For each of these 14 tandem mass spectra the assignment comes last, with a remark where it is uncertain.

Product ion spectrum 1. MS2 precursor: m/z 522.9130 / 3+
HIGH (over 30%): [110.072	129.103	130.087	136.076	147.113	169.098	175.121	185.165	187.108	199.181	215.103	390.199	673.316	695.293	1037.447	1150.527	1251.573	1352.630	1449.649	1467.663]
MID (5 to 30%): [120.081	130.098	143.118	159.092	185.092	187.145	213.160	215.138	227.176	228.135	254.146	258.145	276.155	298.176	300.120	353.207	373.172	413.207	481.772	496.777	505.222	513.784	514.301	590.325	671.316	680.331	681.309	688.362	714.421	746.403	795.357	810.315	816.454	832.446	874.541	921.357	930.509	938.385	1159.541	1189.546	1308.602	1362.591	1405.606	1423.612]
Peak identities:
| m/z | ion |
|---|---|
| 129.10 | y1-H2O |
| 130.09 | y1-NH3 |
| 147.11 | y1 |
| 169.10 | int(PA) |
| 185.17 | int(LV-CO) |
| 187.11 | a2 |
| 187.15 | int(TL-CO) |
| 213.16 | int(LV) |
| 215.10 | b2 |
| 215.14 | int(TL) |
| 228.14 | int(VQ) |
| 258.15 | y2-H2O |
| 276.16 | y2 |
| 373.17 | y3-NH3 |
| 390.20 | y3 |
| 505.22 | y4 |
| 673.32 | y6 |
| 810.32 | y7 |
| 921.36 | y8-NH3 |
| 938.39 | y8 |
| 1037.45 | y9 |
| 1150.53 | y10 |
| 1159.54 | b11-H2O |
| 1251.57 | y11 |
| 1352.63 | y12 |
| 1449.65 | y13-H2O |
| 1467.66 | y13 |
Assignment: VDTTLVQDPADNEK with a sodium ion in place of a proton (+21.982 Da) (unlocalised), probability 90%
Species: Sordaria macrospora

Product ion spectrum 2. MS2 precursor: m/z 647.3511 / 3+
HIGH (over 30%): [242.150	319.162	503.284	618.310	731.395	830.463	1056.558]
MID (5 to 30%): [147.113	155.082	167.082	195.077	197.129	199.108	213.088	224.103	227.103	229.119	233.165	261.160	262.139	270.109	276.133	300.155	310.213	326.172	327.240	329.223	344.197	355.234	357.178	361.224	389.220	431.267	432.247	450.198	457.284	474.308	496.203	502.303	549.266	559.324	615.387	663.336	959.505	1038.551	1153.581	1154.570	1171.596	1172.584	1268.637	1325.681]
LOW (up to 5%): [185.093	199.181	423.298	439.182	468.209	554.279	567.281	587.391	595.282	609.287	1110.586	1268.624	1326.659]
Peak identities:
| m/z | ion |
|---|---|
| 147.11 | y1 |
| 155.08 | int(GP) |
| 185.09 | int(PS[Formyl]-CO) |
| 195.08 | int(PS[Formyl]-H2O) |
| 199.11 | int(PE-CO) |
| 213.09 | int(PS[Formyl]) |
| 227.10 | int(PE) |
| 229.12 | int(EV) |
| 233.17 | int(IF-CO) |
| 242.15 | b3 |
| 261.16 | int(IF) |
| 262.14 | y2 |
| 270.11 | int(GPS[Formyl]) |
| 300.16 | int(IDA) |
| 319.16 | y3 |
| 326.17 | int(PEV) |
| 327.24 | a4 |
| 355.23 | b4 |
| 357.18 | int(DALG) |
| 431.27 | int(GLIF) |
| 432.25 | y4 |
| 439.18 | int(PS[Formyl]PE) |
| 474.31 | a5 |
| 502.30 | b5 |
| 503.28 | y5 |
| 554.28 | int(PEVID) |
| 587.39 | a6 |
| 615.39 | b6 |
| 618.31 | y6 |
| 663.34 | y13 2+ |
| 731.40 | y7 |
| 830.46 | y8 |
| 959.51 | y9 |
| 1038.55 | y10-H2O |
| 1056.56 | y10 |
| 1110.59 | b11 |
| 1153.58 | y11-H2O |
| 1154.57 | y11-NH3 |
| 1171.60 | y11 |
| 1268.64 | y12 |
Assignment: AGLIFIGPS[Formyl]PEVIDALGDK, probability 90%
Modifications: formylation on S9
Elemental formula: C89H142N20O28
Share of listed intensity explained: 82%
Cleavages seen: 16 of 18
Species: Sordaria macrospora

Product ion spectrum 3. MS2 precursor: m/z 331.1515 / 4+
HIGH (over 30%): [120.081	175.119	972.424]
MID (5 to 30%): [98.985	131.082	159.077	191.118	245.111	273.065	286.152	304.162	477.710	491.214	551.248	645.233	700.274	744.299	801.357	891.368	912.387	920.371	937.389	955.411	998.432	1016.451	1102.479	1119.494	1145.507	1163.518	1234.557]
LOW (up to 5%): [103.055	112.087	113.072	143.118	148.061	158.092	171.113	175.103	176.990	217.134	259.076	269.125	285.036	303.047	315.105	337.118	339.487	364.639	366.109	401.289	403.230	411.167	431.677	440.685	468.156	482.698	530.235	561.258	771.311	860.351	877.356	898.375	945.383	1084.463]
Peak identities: -
Assignment: not identified

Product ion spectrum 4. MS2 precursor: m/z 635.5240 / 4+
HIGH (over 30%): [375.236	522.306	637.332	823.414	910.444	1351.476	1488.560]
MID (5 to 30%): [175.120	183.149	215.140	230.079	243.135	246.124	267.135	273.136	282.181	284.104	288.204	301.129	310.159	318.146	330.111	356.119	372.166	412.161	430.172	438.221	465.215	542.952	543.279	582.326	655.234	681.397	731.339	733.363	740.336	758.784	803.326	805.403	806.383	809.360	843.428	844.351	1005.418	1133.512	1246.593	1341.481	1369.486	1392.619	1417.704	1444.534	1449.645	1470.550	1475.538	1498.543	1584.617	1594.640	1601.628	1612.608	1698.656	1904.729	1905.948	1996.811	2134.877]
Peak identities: -
Assignment: no confident match

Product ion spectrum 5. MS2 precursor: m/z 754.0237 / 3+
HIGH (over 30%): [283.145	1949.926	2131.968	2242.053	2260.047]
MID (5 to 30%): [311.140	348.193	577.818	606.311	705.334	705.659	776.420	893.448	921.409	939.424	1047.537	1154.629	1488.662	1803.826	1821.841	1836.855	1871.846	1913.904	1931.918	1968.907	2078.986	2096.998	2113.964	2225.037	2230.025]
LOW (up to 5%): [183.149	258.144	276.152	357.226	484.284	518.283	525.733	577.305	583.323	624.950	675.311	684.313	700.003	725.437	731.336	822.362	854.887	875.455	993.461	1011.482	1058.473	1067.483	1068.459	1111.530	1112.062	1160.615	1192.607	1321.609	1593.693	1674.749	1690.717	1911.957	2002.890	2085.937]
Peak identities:
| m/z | ion |
|---|---|
| 258.14 | y2-H2O |
| 276.15 | y2 |
| 283.15 | a2 |
| 311.14 | b2 |
| 348.19 | int(FLS) |
| 357.23 | int(LSR) |
| 518.28 | y4 |
| 525.73 | y8-H2O 2+ |
| 675.31 | y11-H2O 2+ |
| 684.31 | y11 2+ |
| 822.36 | b13 2+ |
| 875.46 | b7-H2O |
| 893.45 | b7 |
| 1068.46 | y8 |
| 1192.61 | b10 |
| 1488.66 | b12-H2O |
| 1593.69 | y13 |
| 1836.86 | y15 |
| 1871.85 | b15 |
| 1931.92 | y16-H2O |
| 1949.93 | y16 |
| 2078.99 | y17-H2O |
| 2097.00 | y17 |
| 2113.96 | b17 |
Assignment: YFLSRPEIGEEFHVELEK + a calcium ion in place of two protons (+37.947 Da) (site open), probability 90%
Species: Sordaria macrospora

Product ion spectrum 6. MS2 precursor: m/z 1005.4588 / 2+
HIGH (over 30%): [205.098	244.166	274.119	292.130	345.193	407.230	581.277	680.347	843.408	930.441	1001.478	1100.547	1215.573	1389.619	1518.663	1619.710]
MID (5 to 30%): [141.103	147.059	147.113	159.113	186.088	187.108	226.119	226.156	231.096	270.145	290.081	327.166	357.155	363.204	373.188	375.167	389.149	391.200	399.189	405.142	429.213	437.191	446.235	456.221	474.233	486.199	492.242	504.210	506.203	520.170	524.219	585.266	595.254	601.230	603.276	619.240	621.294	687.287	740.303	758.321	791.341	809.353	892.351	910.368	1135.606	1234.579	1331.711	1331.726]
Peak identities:
| m/z | ion |
|---|---|
| 147.11 | y1 |
| 159.11 | int(SV-CO) |
| 187.11 | int(SV) |
| 205.10 | b2 |
| 226.16 | y2-H2O |
| 231.10 | int(TE) |
| 244.17 | y2 |
| 274.12 | b3-H2O |
| 290.08 | int(EC[Carbamidomethyl]) |
| 292.13 | b3 |
| 363.20 | a4 |
| 373.19 | b4-H2O |
| 391.20 | b4 |
| 407.23 | y3 |
| 474.23 | b5-H2O |
| 492.24 | b5 |
| 603.28 | b6-H2O |
| 621.29 | b6 |
| 1389.62 | y11 |
| 1518.66 | y12 |
| 1619.71 | y13 |
Assignment: FGSVTEC[Carbamidomethyl]D[Carbamidomethyl]VASYVMYPK, probability 40%; else FGSVTEC[Carbamidomethyl]DVASYVM[Carbamidomethyl]YPK, probability 30%
Positional isomers that this scan does not fully resolve.

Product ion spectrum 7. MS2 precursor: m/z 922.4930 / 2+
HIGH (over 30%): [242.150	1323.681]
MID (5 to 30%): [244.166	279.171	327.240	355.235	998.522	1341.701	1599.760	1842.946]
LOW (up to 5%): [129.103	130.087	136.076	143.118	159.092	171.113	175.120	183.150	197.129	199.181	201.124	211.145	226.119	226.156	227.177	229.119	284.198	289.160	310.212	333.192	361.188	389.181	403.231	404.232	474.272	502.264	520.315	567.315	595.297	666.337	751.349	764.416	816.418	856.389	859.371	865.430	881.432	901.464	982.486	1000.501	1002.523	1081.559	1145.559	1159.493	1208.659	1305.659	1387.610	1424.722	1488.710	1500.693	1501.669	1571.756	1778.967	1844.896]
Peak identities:
| m/z | ion |
|---|---|
| 129.10 | y1-H2O |
| 130.09 | y1-NH3 |
| 143.12 | a2 |
| 159.09 | imm(W) |
| 171.11 | b2 |
| 284.20 | b3 |
| 327.24 | a4 |
| 333.19 | y2 |
| 355.24 | b4 |
| 404.23 | y3 |
| 567.32 | b6-H2O |
| 764.42 | y6 |
| 901.46 | y7 |
| 998.52 | y8 |
| 1081.56 | y9-CH4SO |
| 1145.56 | y9 |
| 1323.68 | y11-CH4SO |
Assignment: LGLATELM[Oxidation]PHFNVAWK isolated at M+1, probability 99%
Modifications: oxidation on M8
Elemental formula: C86H131N21O22S
Share of listed intensity explained: 47%
Cleavages seen: 9 of 15
Species: Sordaria macrospora

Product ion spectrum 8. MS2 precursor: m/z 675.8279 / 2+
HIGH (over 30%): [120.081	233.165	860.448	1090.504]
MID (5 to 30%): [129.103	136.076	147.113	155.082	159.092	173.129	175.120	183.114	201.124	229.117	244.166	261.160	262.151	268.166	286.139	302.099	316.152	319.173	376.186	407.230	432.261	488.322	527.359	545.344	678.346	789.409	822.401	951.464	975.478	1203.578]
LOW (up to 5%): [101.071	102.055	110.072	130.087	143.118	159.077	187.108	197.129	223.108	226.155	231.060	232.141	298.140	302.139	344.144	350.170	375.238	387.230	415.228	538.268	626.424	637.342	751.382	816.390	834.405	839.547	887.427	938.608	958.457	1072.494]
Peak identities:
| m/z | ion |
|---|---|
| 102.06 | imm(E) |
| 120.08 | imm(F) |
| 173.13 | int(LS-CO) |
| 175.12 | y1 |
| 183.11 | int(LS-H2O) |
| 201.12 | int(LS) |
| 229.12 | int(LD) |
| 231.06 | int(DD) |
| 233.17 | a2 |
| 261.16 | b2 |
| 262.15 | y2 |
| 302.10 | int(D[Carbamidomethyl]E) |
| 344.14 | int(LDD) |
| 375.24 | y3 |
| 376.19 | b3 |
| 488.32 | y4 |
| 789.41 | y6 |
| 860.45 | y7 |
| 958.46 | y8-NH3 |
| 975.48 | y8 |
| 1072.49 | y9-H2O |
| 1090.50 | y9 |
| 1203.58 | y10 |
Assignment: FLDDAD[Carbamidomethyl]ELLSR, probability 40%; else FLDDADE[Carbamidomethyl]LLSR, probability 25%
Positional isomers that this scan does not fully resolve.

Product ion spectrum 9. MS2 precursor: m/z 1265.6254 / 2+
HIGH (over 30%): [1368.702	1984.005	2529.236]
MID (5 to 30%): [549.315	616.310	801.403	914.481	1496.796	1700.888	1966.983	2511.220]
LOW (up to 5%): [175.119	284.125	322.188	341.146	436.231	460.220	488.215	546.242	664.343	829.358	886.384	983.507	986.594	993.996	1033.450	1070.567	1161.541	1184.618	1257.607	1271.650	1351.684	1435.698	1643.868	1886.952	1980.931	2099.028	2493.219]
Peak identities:
| m/z | ion |
|---|---|
| 175.12 | y1 |
| 284.13 | int(PGE) |
| 322.19 | y2 |
| 341.15 | int(PGEG) |
| 436.23 | y3 |
| 488.22 | int(PGEGF) |
| 546.24 | b5 |
| 549.32 | y4 |
| 616.31 | int(PGEGFK) |
| 664.34 | y5 |
| 801.40 | y6 |
| 829.36 | b8 |
| 886.38 | b9 |
| 914.48 | y7 |
| 983.51 | y18-H2O 2+ |
| 1033.45 | b10 |
| 1070.57 | y9 |
| 1161.54 | b11 |
| 1184.62 | y10 |
| 1271.65 | y11 |
| 1351.68 | y12-NH3 |
| 1368.70 | y12 |
| 1496.80 | y13 |
| 1643.87 | y14 |
| 1700.89 | y15 |
| 1886.95 | y17 |
| 1966.98 | y18-NH3 |
| 1980.93 | b19 |
| 1984.01 | y18 |
| 2099.03 | y19 |
| 2529.24 | precursor |
Assignment: ITSEDPGEGFKPSNGVLHDLNFR isolated at M+1, probability 99%
Modifications: none
Elemental formula: C111H169N31O37
Share of listed intensity explained: 94%
Cleavages seen: 17 of 22
Species: Sordaria macrospora

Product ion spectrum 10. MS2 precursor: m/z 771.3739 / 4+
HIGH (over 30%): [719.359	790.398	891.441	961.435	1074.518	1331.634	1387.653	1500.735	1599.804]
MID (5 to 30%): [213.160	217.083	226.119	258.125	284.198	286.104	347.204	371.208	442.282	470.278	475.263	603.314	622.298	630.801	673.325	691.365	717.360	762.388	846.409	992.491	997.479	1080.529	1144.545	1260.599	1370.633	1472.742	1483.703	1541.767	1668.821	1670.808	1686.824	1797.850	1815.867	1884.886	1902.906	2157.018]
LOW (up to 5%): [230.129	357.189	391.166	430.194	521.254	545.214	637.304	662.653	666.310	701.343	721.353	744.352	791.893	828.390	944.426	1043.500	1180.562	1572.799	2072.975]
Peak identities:
| m/z | ion |
|---|---|
| 213.16 | int(IV) |
| 217.08 | int(SE) |
| 226.12 | int(PQ) |
| 430.19 | b4 |
| 521.25 | y5 |
| 545.21 | b5 |
| 622.30 | y6 |
| 637.30 | b11 2+ |
| 673.33 | b6 |
| 701.34 | y7-H2O |
| 719.36 | y7 |
| 790.40 | y8 |
| 791.89 | b14-NH3 2+ |
| 891.44 | y9 |
| 961.44 | y19-NH3 2+ |
| 992.49 | y10 |
| 997.48 | b9 |
| 1043.50 | y20 2+ |
| 1144.55 | b10 |
| 1180.56 | y12 |
| 1370.63 | b12-NH3 |
| 1387.65 | b12 |
| 1472.74 | a13 |
| 1483.70 | y15 |
| 1500.74 | b13 |
| 1599.80 | b14 |
| 1668.82 | b15-H2O |
| 1686.82 | b15 |
| 1797.85 | b16-H2O |
| 1815.87 | b16 |
| 1884.89 | b17-H2O |
| 1902.91 | b17 |
| 2072.98 | b19-H2O |
Assignment: KEGDDKPQVFENIVSESTSTTAPTS[Formyl]SATK, probability 35%; else KEGDDKPQVFENIVSESTSTTAPTSS[Formyl]ATK, probability 35%; else KEGDDKPQVFENIVSESTSTTAPTSSAT[Formyl]K, probability 20%
Positional isomers that this scan does not fully resolve.
Species: Sordaria macrospora

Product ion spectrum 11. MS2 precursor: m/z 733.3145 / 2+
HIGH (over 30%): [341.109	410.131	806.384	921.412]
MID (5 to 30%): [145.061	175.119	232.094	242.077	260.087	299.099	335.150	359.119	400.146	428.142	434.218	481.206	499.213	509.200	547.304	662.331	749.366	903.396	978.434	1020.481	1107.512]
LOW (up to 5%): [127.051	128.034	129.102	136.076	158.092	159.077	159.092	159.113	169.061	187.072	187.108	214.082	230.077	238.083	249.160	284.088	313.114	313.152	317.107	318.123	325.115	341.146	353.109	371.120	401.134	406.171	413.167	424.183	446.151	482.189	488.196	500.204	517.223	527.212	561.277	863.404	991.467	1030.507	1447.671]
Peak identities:
| m/z | ion |
|---|---|
| 127.05 | int(GS-H2O) |
| 145.06 | int(GS) |
| 158.09 | y1-NH3 |
| 159.08 | a2 |
| 159.11 | int(SV-CO) |
| 169.06 | b2-H2O |
| 175.12 | y1 |
| 187.07 | b2 |
| 187.11 | int(SV) |
| 230.08 | int(GD[Carbamidomethyl]) |
| 232.09 | int(D[Carbamidomethyl]S-CO) |
| 242.08 | int(D[Carbamidomethyl]S-H2O) |
| 260.09 | int(D[Carbamidomethyl]S) |
| 318.12 | y2-NH3 |
| 335.15 | y2 |
| 341.11 | b3-H2O |
| 359.12 | b3 |
| 428.14 | b4-H2O |
| 434.22 | y3 |
| 446.15 | b4 |
| 527.21 | b5-H2O |
| 547.30 | y4 |
| 662.33 | y5 |
| 749.37 | y6 |
| 806.38 | y7 |
| 903.40 | y8-H2O |
| 921.41 | y8 |
| 1020.48 | y9 |
| 1107.51 | y10 |
Assignment: EGD[Carbamidomethyl]SVDGSDLVC[Carbamidomethyl]R, probability 65%

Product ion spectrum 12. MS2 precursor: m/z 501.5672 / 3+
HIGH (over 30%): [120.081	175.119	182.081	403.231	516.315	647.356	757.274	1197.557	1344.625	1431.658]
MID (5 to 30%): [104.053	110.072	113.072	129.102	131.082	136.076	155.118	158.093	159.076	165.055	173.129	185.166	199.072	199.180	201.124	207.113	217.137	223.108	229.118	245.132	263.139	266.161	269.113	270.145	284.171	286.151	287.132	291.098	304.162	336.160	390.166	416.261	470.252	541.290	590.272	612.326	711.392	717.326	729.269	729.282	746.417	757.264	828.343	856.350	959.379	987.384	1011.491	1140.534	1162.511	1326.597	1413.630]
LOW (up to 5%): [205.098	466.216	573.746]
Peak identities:
| m/z | ion |
|---|---|
| 104.05 | imm(M) |
| 120.08 | imm(F) |
| 131.08 | a2 |
| 158.09 | y1-NH3 |
| 159.08 | b2 |
| 175.12 | y1 |
| 201.12 | int(VE-CO) |
| 205.10 | int(FG) |
| 217.14 | int(ML-CO) |
| 229.12 | int(VE) |
| 245.13 | int(ML) |
| 286.15 | y2-H2O |
| 287.13 | y2-NH3 |
| 304.16 | y2 |
| 403.23 | y3 |
| 516.32 | y4 |
| 590.27 | y11-H2O 2+ |
| 647.36 | y5 |
| 729.28 | a8 |
| 746.42 | y6 |
| 757.27 | b8 |
| 856.35 | b9 |
| 987.38 | b10 |
| 1011.49 | y9 |
| 1140.53 | y10 |
| 1197.56 | y11 |
| 1344.63 | y12 |
| 1431.66 | y13 |
Assignment: ASFGEGGEVMLVER + a sodium ion in place of a proton (+21.982 Da) (site open), probability 90%
Species: Sordaria macrospora

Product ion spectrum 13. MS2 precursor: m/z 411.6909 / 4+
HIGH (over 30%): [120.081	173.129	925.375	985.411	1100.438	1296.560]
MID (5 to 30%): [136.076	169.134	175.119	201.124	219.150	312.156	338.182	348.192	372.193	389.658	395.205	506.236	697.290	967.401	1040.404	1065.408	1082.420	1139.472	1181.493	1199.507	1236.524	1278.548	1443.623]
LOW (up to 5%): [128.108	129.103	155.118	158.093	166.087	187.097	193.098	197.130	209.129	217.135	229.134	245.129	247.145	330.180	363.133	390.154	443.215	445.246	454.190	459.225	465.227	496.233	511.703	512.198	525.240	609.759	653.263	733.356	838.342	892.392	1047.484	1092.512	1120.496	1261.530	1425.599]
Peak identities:
| m/z | ion |
|---|---|
| 120.08 | imm(F) |
| 136.08 | imm(Y) |
| 158.09 | y1-NH3 |
| 169.13 | int(PV-CO) |
| 173.13 | a2 |
| 175.12 | y1 |
| 197.13 | int(PV) |
| 201.12 | b2 |
| 217.14 | int(FP-CO) |
| 219.15 | int(VF-CO) |
| 245.13 | int(FP) |
| 247.15 | int(VF) |
| 312.16 | int(PVD) |
| 330.18 | b3-H2O |
| 338.18 | y2 |
| 348.19 | b3 |
| 363.13 | y5 2+ |
| 395.21 | y3 |
| 445.25 | b4 |
| 459.23 | int(FPVD) |
| 838.34 | y6 |
| 967.40 | y7-H2O |
| 985.41 | y7 |
| 1082.42 | y8-H2O |
| 1100.44 | y8 |
| 1181.49 | y9-H2O |
| 1199.51 | y9 |
| 1278.55 | y10-H2O |
| 1296.56 | y10 |
| 1443.62 | y11 |
Assignment: TVFPVDFIYEGYR with a calcium ion in place of two protons (+37.947 Da); the site is not settled, probability 90%
Species: Sordaria macrospora

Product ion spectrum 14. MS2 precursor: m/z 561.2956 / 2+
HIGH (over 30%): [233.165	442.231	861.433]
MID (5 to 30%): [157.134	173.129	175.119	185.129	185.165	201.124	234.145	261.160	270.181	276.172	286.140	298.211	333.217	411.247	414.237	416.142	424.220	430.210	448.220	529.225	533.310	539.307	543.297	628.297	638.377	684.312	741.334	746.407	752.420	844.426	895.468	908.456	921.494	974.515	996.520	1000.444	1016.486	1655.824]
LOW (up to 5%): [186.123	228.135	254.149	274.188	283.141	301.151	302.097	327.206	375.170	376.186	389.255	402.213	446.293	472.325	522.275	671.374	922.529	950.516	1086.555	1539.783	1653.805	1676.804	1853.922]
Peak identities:
| m/z | ion |
|---|---|
| 233.17 | a2 |
| 234.15 | y2 |
| 261.16 | b2 |
| 327.21 | int(NLV) |
| 333.22 | y3 |
| 376.19 | b3 |
| 414.24 | int(NLVS) |
| 416.14 | int(DE[Carbamidomethyl]N) |
| 446.29 | y4 |
| 529.23 | int(LDE[Carbamidomethyl]N) |
| 746.41 | y6 |
| 861.43 | y7 |
| 974.52 | y8 |
Assignment: FLDE[Carbamidomethyl]NLVSK, probability 70%

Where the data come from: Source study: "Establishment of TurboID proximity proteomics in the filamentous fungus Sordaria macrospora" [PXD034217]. The sample was prepared from Sordaria macrospora. Digestion protease: trypsin. The mass spectrometer used for acquisition was Q Exactive HF. The software merged each recognised isotope cluster into one peak at charge 1.